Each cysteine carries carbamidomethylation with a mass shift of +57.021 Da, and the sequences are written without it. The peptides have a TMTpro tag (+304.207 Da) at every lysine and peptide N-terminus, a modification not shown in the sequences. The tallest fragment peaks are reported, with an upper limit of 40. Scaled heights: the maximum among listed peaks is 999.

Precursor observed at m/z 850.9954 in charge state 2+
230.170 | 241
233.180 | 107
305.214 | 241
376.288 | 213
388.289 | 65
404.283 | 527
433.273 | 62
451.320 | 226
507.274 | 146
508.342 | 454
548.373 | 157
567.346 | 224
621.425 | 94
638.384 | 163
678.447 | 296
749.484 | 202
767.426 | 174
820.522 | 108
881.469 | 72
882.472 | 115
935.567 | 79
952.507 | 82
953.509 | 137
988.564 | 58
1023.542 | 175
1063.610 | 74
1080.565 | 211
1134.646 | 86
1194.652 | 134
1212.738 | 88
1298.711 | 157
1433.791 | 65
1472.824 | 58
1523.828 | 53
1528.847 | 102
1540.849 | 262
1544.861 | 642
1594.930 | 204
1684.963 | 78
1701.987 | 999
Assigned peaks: y1 (451.32) | y2 (508.34) | y3 (621.43) | y4 (678.45) | y5 (749.48) | y6 (820.52) | y8 (1063.61) | y9 (1134.65) | b1 (404.28) | b2 (567.35) | b3 (638.38) | b4 (767.43) | b5 (881.47) | b6 (952.51) | b7 (1023.54) | b8 (1080.57) | a1 (376.29) | cleaved tag (305.21)
Putative peptide: VYAENAAGIGK (confident, 99%)
Theoretical neutral mass: 1699.9754 Da
Precursor error: +0.5 ppm
Matched intensity: 47%
Cleavages seen: 10 of 10
Taxon: Python bivittatus
Neutral mass: 1699.976 Da

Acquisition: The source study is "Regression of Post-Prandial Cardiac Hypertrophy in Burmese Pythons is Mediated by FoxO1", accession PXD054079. Sample from Python bivittatus. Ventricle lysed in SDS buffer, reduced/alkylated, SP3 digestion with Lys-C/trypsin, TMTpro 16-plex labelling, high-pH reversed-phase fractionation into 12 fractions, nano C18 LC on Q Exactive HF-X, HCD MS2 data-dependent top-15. The sample: material: heart ventricle tissue; mixed: pooled feeding timepoints (TMT multiplex). For digestion, trypsin was used. The data come from Q Exactive HF-X. Fragments with a clear isotope pattern were recalculated as singly charged ions.